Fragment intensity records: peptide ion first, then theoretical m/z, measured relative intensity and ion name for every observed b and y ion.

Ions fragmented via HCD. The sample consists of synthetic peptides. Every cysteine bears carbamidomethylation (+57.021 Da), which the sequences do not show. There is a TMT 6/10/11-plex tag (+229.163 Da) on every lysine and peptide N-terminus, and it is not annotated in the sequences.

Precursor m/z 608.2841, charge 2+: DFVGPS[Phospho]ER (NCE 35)
175.119 100 y1
304.162 38 y2
345.197 75 b1
492.266 51 b2
591.334 83 b3
648.355 77 b4
745.408 3 b5

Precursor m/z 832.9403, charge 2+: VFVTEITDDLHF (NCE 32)
166.086 4 y1
303.145 55 y2
329.239 15 b1
416.229 13 y3
476.307 12 b2
531.256 6 y4
575.375 18 b3
646.283 3 y5
676.423 11 b4
747.331 5 y6
750.401 24 b11++
805.466 44 b5
860.415 3 y7
918.550 34 b6
989.457 2 y8
1019.597 9 b7
1090.505 5 y9
1134.624 17 b8
1189.573 2 y10
1249.651 100 b9
1336.642 7 y11
1362.735 63 b10

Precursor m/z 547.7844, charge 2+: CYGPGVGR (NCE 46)
175.119 100 y1
232.140 4 y2
388.230 4 y4
390.201 27 b1
485.283 6 y5
542.305 9 y6
553.264 13 b2
610.286 34 b3
705.368 7 y7
707.338 3 b4
764.360 17 b5